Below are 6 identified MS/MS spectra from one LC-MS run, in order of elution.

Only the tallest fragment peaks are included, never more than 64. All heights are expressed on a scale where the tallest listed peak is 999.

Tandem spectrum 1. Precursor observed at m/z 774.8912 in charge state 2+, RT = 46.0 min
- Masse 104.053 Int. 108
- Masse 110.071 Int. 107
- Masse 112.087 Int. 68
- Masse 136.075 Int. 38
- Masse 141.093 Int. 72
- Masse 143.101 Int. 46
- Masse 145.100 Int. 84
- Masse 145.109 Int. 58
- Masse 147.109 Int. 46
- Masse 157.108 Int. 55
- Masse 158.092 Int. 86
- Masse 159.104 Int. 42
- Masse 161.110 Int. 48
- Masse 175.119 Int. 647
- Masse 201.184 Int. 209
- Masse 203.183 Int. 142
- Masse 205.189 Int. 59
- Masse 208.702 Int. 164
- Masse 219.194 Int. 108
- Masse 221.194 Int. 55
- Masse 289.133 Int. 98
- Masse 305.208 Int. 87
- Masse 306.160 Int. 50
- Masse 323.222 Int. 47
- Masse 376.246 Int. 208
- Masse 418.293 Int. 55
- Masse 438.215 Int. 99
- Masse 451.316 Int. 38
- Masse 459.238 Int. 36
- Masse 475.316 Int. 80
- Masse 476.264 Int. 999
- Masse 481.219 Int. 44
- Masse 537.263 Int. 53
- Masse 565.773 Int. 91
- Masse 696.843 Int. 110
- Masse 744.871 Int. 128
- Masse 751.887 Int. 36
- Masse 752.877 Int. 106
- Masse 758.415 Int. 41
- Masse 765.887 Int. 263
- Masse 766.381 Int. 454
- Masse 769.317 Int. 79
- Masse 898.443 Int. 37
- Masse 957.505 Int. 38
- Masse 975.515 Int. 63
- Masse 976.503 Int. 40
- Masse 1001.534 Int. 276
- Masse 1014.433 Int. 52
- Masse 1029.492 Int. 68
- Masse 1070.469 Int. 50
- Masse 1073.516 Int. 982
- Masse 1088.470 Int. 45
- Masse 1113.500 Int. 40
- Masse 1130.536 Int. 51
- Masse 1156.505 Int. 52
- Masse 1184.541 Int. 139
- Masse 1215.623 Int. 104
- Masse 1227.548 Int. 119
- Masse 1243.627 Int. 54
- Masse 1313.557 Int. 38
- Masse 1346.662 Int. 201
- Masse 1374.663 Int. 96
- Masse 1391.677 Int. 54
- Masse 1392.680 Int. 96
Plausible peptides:
1. [iTRAQ8plex]-AVAMSATDGLMR plus a sodium ion in place of a proton (+21.982 Da), site not determined, probability 90%
Assignments: {"imm. M": 104.053, "imm. R-NH3": 112.087, "y1-H2O": 157.108, "y1-NH3": 158.092, "y1": 175.119, "y2-NH3": 289.133, "y2": 306.160, "b1": 376.246, "y4-NH3": 459.238, "b2": 475.316, "y4": 476.264, "prec-H2O(2+)": 765.887, "prec-NH3(2+)": 766.381, "b8": 1073.516, "b9": 1130.536, "y11-NH3": 1156.505, "a10": 1215.623, "b10": 1243.627, "a11": 1346.662, "b11": 1374.663}

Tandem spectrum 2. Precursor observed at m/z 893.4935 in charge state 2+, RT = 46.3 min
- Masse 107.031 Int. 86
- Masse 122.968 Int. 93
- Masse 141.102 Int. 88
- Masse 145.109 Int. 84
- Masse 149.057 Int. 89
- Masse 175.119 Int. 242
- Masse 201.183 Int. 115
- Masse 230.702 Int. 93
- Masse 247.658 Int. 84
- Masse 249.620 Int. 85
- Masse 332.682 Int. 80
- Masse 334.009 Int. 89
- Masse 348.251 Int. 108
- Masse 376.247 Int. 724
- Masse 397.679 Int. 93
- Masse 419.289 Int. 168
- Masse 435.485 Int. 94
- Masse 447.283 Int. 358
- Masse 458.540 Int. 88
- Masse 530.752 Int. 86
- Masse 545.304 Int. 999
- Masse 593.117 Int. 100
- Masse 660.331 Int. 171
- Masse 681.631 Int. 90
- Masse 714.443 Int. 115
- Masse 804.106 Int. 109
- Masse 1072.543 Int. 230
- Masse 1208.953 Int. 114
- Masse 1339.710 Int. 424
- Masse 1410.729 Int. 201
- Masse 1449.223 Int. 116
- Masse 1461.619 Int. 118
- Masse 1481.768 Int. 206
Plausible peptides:
1. [iTRAQ8plex]-AAPVAPALMDAAVER, probability 90%
Elemental formula: C71[13C]7H132N21[15N]O23S
Calculated monoisotopic mass: 1784.9762 Da
Assignments: {"y1": 175.119, "a1": 348.251, "b1": 376.247, "a2": 419.289, "b2": 447.283, "y5": 545.304, "y6": 660.331, "b5": 714.443, "y10": 1072.543, "y13": 1339.710, "y14": 1410.729}

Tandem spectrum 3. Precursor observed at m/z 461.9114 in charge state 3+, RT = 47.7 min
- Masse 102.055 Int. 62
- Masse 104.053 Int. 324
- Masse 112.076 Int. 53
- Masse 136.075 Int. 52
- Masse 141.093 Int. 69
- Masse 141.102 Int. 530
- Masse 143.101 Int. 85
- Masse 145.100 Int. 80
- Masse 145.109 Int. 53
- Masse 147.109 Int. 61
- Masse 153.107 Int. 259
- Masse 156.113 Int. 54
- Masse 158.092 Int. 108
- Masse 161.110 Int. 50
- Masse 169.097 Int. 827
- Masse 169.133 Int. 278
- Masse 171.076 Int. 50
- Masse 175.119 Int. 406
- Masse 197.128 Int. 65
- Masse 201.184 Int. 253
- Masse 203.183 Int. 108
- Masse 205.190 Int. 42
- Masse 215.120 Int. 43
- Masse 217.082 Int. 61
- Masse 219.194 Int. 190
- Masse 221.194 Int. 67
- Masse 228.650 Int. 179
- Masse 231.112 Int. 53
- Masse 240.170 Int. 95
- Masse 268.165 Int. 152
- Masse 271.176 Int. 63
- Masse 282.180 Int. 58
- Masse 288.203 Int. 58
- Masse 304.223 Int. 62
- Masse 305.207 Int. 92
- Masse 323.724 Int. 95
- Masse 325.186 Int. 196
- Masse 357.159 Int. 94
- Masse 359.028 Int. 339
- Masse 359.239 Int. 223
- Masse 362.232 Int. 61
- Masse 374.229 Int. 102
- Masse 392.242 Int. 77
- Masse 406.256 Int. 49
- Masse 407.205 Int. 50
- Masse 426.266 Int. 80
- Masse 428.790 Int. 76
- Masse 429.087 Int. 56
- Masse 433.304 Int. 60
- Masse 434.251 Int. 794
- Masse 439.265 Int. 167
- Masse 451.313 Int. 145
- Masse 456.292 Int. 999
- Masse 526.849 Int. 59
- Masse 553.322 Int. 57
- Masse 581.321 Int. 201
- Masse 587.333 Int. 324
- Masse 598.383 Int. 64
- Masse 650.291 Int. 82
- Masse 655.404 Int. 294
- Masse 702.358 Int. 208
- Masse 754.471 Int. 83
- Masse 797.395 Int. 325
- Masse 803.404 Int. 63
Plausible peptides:
1. [iTRAQ8plex]-EFTDMPALR, probability 99%
Elemental formula: C54[13C]7H98N15[15N]O18S
Calculated monoisotopic mass: 1382.7171 Da
Assignments: {"imm. E": 102.055, "imm. M": 104.053, "internal PA-CO": 141.102, "y1-NH3": 158.092, "internal PA": 169.097, "y1": 175.119, "internal TD": 217.082, "y4(2+)": 228.650, "y2-NH3": 271.176, "internal PAL": 282.180, "y2": 288.203, "y3": 359.239, "a1": 406.256, "b1": 434.251, "y4-NH3": 439.265, "y4": 456.292, "a2": 553.322, "b2": 581.321, "y5": 587.333, "y6": 702.358, "b4": 797.395, "y7": 803.404}

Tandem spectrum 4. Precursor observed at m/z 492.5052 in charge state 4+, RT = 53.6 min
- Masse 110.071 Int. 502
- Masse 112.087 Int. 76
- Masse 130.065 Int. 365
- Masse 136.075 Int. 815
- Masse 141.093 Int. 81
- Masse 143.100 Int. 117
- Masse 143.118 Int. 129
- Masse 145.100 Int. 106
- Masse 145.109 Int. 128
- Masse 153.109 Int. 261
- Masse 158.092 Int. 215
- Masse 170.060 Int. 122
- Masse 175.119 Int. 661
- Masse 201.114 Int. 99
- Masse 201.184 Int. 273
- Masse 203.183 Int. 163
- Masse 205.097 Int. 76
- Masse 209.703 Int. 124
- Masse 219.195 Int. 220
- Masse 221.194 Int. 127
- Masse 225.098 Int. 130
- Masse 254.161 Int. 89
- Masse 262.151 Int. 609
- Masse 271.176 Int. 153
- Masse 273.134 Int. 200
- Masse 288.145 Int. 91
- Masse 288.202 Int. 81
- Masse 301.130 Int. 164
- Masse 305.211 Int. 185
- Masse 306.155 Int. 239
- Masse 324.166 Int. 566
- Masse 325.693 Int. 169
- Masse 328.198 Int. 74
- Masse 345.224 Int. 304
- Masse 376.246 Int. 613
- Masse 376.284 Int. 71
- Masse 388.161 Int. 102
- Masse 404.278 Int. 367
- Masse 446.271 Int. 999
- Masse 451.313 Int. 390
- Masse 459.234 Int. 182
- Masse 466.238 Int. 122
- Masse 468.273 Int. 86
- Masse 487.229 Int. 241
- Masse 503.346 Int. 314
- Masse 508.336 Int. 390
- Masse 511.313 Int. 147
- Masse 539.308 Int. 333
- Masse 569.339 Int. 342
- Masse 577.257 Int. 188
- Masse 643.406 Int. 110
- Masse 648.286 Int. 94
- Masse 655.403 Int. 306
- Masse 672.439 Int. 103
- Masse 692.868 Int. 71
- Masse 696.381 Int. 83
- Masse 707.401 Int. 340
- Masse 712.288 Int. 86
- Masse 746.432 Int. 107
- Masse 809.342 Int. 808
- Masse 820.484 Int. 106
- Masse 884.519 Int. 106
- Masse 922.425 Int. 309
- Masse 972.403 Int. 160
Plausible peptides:
1. VSHYPPC[Methylthio]PRPDLITGLR, probability 99%
Elemental formula: C87H139N25O23S2
Calculated monoisotopic mass: 1965.9917 Da
Assignments: {"imm. H": 110.071, "imm. R-NH3": 112.087, "imm. Y": 136.075, "y1-NH3": 158.092, "y1": 175.119, "y2-NH3": 271.176, "y2": 288.202, "b3-H2O": 306.155, "b3": 324.166, "y3-NH3": 328.198, "y3": 345.224, "internal SHY": 388.161, "y4": 446.271, "a4": 459.234, "internal PRPD": 466.238, "b4": 487.229, "y10(2+)": 569.339, "b11(2+)": 648.286, "y6": 672.439, "internal PC[Methylthio]PRPD": 712.288, "y8": 884.519}

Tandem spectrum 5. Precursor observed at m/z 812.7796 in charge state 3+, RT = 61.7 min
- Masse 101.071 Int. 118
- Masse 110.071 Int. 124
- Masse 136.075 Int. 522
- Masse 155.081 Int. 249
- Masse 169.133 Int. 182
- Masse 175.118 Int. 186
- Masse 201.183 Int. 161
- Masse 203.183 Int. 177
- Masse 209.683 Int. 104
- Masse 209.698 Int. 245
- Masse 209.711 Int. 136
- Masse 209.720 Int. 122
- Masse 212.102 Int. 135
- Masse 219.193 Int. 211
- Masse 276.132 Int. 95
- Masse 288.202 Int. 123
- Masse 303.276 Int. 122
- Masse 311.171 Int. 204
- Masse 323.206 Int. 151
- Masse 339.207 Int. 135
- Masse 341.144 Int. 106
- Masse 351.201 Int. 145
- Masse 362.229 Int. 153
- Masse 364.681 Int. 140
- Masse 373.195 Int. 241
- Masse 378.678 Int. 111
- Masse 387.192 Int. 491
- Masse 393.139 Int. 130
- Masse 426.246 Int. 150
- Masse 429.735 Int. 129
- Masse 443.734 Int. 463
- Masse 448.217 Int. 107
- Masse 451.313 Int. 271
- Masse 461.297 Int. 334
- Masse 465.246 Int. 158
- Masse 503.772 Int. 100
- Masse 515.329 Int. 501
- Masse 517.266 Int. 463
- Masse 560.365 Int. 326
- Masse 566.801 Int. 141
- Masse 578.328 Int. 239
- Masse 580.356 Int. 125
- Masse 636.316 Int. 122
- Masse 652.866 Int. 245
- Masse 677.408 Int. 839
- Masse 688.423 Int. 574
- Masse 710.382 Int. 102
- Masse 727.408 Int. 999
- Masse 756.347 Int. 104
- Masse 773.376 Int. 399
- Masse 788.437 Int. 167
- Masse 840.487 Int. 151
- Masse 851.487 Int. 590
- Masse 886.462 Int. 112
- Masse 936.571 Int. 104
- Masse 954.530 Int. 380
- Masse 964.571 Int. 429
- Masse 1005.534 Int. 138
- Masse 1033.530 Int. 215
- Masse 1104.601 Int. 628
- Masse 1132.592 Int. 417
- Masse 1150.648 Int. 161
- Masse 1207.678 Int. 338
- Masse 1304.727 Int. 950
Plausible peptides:
1. [iTRAQ8plex]-GVVQYIYNNQFQPEK[iTRAQ8plex] with an M+1 precursor, probability 95%
Elemental formula: C98[13C]14H171N27[15N]2O31
Calculated monoisotopic mass: 2434.3106 Da
Protein: Peroxiredoxin Q, chloroplastic (PRX1, Q5S1S6)
Assignments: {"imm. Q": 101.071, "imm. Y": 136.075, "y3(2+)": 339.207, "b1": 362.229, "y1": 451.313, "b2": 461.297, "b3": 560.365, "y2": 580.356, "y3": 677.408, "b4": 688.423, "y4-NH3": 788.437, "b5": 851.487, "a6": 936.571, "b6": 964.571}

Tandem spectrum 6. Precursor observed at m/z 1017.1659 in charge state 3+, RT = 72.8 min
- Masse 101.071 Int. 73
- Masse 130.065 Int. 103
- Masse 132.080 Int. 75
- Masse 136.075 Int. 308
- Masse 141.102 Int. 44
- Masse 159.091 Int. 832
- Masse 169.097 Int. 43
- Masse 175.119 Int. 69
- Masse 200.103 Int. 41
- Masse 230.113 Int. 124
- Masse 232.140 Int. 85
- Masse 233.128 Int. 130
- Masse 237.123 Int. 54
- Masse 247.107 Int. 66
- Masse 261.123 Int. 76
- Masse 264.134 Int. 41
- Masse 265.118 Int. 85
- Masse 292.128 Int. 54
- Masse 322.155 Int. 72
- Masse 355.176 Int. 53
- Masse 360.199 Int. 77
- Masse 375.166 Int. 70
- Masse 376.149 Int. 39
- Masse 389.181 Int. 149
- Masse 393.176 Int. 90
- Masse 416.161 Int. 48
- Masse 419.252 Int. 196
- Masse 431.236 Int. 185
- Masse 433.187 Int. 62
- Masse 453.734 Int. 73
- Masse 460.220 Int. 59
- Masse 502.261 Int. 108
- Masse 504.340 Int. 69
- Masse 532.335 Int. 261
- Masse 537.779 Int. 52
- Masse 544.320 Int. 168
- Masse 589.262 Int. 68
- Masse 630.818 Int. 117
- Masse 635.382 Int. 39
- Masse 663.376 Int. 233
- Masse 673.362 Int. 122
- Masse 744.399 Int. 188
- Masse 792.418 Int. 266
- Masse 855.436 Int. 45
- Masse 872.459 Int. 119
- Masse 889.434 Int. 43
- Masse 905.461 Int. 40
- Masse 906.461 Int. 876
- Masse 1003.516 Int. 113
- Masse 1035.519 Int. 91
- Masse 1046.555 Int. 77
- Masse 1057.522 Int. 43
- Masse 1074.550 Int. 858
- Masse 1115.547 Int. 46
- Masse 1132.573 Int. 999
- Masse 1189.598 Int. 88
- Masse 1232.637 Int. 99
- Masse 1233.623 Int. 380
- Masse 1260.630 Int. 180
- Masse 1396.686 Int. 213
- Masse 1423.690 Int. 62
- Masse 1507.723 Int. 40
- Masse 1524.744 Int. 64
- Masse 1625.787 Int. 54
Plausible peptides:
1. [iTRAQ8plex]-NLMENPAWYTQYTPYQAEIAQGR with an M+1 precursor, probability 99%
Elemental formula: C130[13C]7H202N35[15N]O41S
Calculated monoisotopic mass: 3047.4754 Da
Assignments: {"imm. Q": 101.071, "imm. Y": 136.075, "internal PA-CO": 141.102, "imm. W": 159.091, "internal PA": 169.097, "y1": 175.119, "internal QA": 200.103, "internal TQ": 230.113, "y2": 232.140, "internal PY-CO": 233.128, "internal YT-CO": 237.123, "internal YT-H2O": 247.107, "internal PY": 261.123, "internal QY-CO": 264.134, "internal YT": 265.118, "internal QY": 292.128, "internal PAW": 355.176, "y3": 360.199, "internal YTQ-H2O": 375.166, "internal PYQ": 389.181, "internal YTQ": 393.176, "b1": 419.252, "y4": 431.236, "internal PYQA": 460.220, "a2": 504.340, "b2": 532.335, "y5": 544.320, "internal PYQAE": 589.262, "a3": 635.382, "b3": 663.376, "y6": 673.362, "y7": 744.399, "b4": 792.418, "y8-NH3": 855.436, "y8": 872.459, "b5-NH3": 889.434, "b5": 906.461, "b6": 1003.516, "y9": 1035.519, "a7": 1046.555, "b7-NH3": 1057.522, "b7": 1074.550, "y10-NH3": 1115.547, "y10": 1132.573, "a8": 1232.637, "y11": 1233.623, "b8": 1260.630, "y12": 1396.686, "b9": 1423.690, "b10-NH3": 1507.723, "b10": 1524.744, "y14": 1625.787}

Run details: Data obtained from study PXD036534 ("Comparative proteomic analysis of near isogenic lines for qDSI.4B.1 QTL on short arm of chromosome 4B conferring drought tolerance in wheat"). In terms of species, the sample is from Triticum aestivum. The sample: strain: near-isogenic line pair qDSI.4B.1-8; material: flag leaf; time: 7 days after anthesis; fraction: 8. Digestion protease: trypsin. Acquisition instrument: Q Exactive HF.